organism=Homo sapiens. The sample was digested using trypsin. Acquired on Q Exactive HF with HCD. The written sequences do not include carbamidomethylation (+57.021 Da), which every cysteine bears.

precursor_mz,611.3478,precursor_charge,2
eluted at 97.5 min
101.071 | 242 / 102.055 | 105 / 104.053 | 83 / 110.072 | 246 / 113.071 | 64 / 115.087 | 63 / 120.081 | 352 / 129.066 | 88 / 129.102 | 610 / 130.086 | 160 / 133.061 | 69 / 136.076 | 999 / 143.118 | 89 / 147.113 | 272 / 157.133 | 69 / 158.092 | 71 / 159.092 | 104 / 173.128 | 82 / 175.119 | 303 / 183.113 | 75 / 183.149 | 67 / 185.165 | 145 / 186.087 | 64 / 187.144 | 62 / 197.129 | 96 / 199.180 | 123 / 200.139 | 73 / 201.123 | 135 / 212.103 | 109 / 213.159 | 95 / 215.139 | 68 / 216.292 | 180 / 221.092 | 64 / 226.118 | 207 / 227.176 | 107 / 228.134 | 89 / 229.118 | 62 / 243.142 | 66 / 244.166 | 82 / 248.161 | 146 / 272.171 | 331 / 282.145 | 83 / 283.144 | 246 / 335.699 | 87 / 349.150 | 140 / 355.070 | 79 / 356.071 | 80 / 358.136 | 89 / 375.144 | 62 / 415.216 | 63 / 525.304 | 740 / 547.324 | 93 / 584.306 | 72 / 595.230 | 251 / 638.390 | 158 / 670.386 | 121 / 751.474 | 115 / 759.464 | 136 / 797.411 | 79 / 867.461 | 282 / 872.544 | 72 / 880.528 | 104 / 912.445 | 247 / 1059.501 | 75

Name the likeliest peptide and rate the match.
AGGGDLLLPPSPK
Estimated confidence: 0.99

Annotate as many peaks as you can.
| m/z | ion |
|---|---|
| 101.071 | a2 |
| 129.066 | b2 |
| 129.102 | y1-H2O |
| 130.086 | y1-NH3 |
| 147.113 | y1 |
| 158.092 | a3 |
| 186.087 | b3 |
| 244.166 | y2 |
| 282.145 | int. PPS |
| 358.136 | b5 |
| 525.304 | y5 |
| 547.324 | y11++ |
| 584.306 | b7 |
| 638.390 | y6 |
| 751.474 | y7 |

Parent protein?
Brefeldin A-inhibited guanine nucleotide-exchange protein 3 (ARFGEF3, Q5TH69), residues 1981 to 1993.